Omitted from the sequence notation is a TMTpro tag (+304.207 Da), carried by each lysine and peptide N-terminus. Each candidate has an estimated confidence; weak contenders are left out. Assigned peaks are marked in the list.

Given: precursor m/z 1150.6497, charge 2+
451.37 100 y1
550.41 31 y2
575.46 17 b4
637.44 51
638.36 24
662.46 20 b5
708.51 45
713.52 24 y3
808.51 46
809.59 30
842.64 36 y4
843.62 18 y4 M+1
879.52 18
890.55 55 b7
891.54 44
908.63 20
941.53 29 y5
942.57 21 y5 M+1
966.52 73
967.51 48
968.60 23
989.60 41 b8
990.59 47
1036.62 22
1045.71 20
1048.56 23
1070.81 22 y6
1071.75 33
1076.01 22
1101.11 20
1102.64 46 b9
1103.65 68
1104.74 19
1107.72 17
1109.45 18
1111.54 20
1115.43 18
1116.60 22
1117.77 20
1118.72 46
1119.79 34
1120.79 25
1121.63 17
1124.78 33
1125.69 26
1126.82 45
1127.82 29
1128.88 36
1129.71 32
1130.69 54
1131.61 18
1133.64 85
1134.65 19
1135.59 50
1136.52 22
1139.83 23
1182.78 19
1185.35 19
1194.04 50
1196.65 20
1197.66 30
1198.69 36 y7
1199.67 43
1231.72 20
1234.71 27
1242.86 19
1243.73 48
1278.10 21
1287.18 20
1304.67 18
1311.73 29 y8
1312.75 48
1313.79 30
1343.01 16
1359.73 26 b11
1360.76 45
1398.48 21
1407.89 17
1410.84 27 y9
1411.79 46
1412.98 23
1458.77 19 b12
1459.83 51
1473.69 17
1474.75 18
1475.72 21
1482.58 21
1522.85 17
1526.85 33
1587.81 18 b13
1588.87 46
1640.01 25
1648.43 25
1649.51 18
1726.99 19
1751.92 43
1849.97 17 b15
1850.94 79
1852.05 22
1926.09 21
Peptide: AGAASLDVIQEVEYVK
Reliability: very strong, 99%
Mods: only the fixed ones; Formula: C91[13C]14H172N20[15N]4O32; Monoisotopic mass: 2299.2921 Da; Precursor error: -3.1 ppm; Explained intensity: 20%; Bond coverage: 11 of 15; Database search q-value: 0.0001; From protein: Probable ATP-dependent RNA helicase DDX41 (DDX41, Q9UJV9); Position in protein: 401-416; Observed mass: 2299.285 Da; Residues the ladder does not order: A1-A4, L6-D7

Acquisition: Material from Homo sapiens was analysed. Sample conditions: strain: HEK293T; material: cultured cells; extract: AHA-labelled newly synthesized proteins, streptavidin enrichment. Enzyme: trypsin. For these measurements the instrument was Orbitrap Fusion Lumos and fragmentation was done by CID. Fragment masses are of low resolution, good to about 0.5 m/z.